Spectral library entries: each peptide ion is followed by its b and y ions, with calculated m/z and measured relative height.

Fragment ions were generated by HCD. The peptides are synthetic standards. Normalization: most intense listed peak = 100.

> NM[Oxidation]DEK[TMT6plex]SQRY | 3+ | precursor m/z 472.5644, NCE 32
182.081	15 = y1
262.086	7 = b2
338.182	6 = y2
455.769	36 = y5^2+
466.241	5 = y3
520.290	62 = y6^2+
553.273	33 = y4
577.804	100 = y7^2+
651.321	12 = y8^2+

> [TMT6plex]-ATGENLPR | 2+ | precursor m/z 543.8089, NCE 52
175.119	69 = y1
272.172	62 = y2
301.207	55 = b1
385.256	10 = y3
402.255	28 = b2
459.276	53 = b3
499.299	19 = y4
588.319	100 = b4
685.363	7 = y6
702.362	60 = b5

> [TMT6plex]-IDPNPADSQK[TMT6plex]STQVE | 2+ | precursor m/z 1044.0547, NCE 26
458.281	100 = b2
669.377	10 = b4
920.994	20 = b13^2+
952.494	30 = b7
970.528	30 = b14^2+
1135.616	20 = y8
1629.828	20 = y13

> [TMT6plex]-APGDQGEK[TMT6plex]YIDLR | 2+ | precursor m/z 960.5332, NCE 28
175.119	6 = y1
288.203	100 = y2
301.207	32 = b1
403.230	2 = y3
570.308	25 = b4
675.883	16 = y9^2+
679.377	1 = y5
698.367	2 = b5
810.433	35 = y12^2+
816.935	4 = b11^2+
873.477	3 = b12^2+
884.431	3 = b7
1036.635	3 = y6
1222.699	1 = y8
1241.689	1 = b8
1350.758	8 = y9
1619.859	7 = y12
1632.863	15 = b11

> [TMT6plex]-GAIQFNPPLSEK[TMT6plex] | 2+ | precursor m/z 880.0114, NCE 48
287.192	46 = b1
358.229	100 = b2
376.276	27 = y1
471.313	60 = b3
505.318	8 = y2
592.350	22 = y3
599.371	59 = b4
705.434	6 = y4
746.440	10 = b5
802.487	16 = y5
860.483	9 = b6
899.540	16 = y6

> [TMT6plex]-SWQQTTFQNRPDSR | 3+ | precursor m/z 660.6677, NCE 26
175.119	1 = y1
262.151	87 = y2
317.202	1 = b1
474.231	3 = y4
503.282	1 = b2
631.340	3 = b3
753.886	3 = b10^2+
759.399	1 = b4
832.400	3 = y13^2+
859.926	100 = b12^2+
903.442	1 = b13^2+
961.494	1 = b6

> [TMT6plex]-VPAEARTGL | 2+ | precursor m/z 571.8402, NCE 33
132.102	1 = y1
189.123	4 = y2
290.171	4 = y3
329.239	100 = b1
407.725	5 = y8^2+
427.258	13 = b6^2+
477.782	2 = b7^2+
497.328	3 = b3
506.293	3 = b8^2+
517.309	39 = y5
626.371	28 = b4
646.352	1 = y6
697.408	3 = b5
717.389	2 = y7
814.442	87 = y8

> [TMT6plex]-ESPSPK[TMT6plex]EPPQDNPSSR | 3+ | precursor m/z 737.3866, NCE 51
175.119	50 = y1
262.151	11 = y2
349.183	5 = y3
359.213	85 = b1
446.236	100 = y4
450.712	2 = y8^2+
542.824	11 = b6^2+
560.279	98 = y5
607.345	11 = b7^2+
630.330	34 = b4
675.306	6 = y6
768.427	5 = b10^2+
803.364	6 = y7
997.470	36 = y9
1126.512	3 = y10

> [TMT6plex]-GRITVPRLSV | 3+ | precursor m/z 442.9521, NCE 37
118.086	9 = y1
205.118	16 = y2
222.150	31 = b2^2+
286.182	4 = y5^2+
287.192	4 = b1
329.216	7 = b4^2+
378.750	28 = b5^2+
427.276	8 = b6^2+
443.293	100 = b2
474.303	3 = y4
505.327	1 = b7^2+
571.356	55 = y5
670.425	8 = y6
756.493	2 = b5
771.472	10 = y7
884.556	4 = y8

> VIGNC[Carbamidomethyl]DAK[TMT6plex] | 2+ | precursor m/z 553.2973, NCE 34
213.160	26 = b2
270.181	7 = b3
361.689	21 = y4^2+
376.276	59 = y1
384.224	4 = b4
418.710	3 = y5^2+
447.313	97 = y2
503.763	6 = y7^2+
562.340	67 = y3
722.370	45 = y4
836.413	11 = y5
893.435	100 = y6
1006.519	2 = y7

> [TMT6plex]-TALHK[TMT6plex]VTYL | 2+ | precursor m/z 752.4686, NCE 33
295.165	2 = y2
331.218	21 = b1
402.255	27 = b2
495.303	4 = y6^2+
505.332	81 = b5^2+
515.339	39 = b3
554.866	93 = b6^2+
587.363	3 = y8^2+
605.390	91 = b7^2+
652.398	100 = b4
686.921	80 = b8^2+
852.539	27 = y5
989.598	30 = y6
1102.682	13 = y7
1173.719	11 = y8